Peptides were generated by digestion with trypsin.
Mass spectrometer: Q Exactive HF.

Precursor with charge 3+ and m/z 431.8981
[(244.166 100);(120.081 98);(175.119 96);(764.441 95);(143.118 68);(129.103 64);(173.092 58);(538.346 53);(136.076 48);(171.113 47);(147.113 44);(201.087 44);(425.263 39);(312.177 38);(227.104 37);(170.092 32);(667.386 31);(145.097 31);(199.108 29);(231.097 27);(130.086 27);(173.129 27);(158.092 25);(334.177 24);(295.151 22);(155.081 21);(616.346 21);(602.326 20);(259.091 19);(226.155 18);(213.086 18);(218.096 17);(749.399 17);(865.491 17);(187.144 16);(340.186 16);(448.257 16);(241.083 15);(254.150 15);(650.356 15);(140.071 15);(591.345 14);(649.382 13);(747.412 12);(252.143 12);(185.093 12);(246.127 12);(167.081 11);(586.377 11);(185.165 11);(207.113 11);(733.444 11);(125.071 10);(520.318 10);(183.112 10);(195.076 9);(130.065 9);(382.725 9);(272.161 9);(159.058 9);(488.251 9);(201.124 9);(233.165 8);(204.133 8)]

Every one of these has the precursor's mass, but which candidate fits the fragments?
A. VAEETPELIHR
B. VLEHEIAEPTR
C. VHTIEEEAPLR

VAEETPELIHR, choice A. Matched b and y ions per candidate: 9 for A, 1 for B and 1 for C.

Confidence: 99%
Fragment annotation: y1 = 175.119; y2 = 312.177; y3 = 425.263; y4 = 538.346; y5 = 667.386; y6 = 764.441; y6(2+) = 382.725; y7 = 865.491; b2 = 171.113; y1-NH3 = 158.092; y2-NH3 = 295.151; y5-H2O = 649.382; y5-NH3 = 650.356; y6-NH3 = 747.412; a2 = 143.118; a3 = 272.161; int PEL = 340.186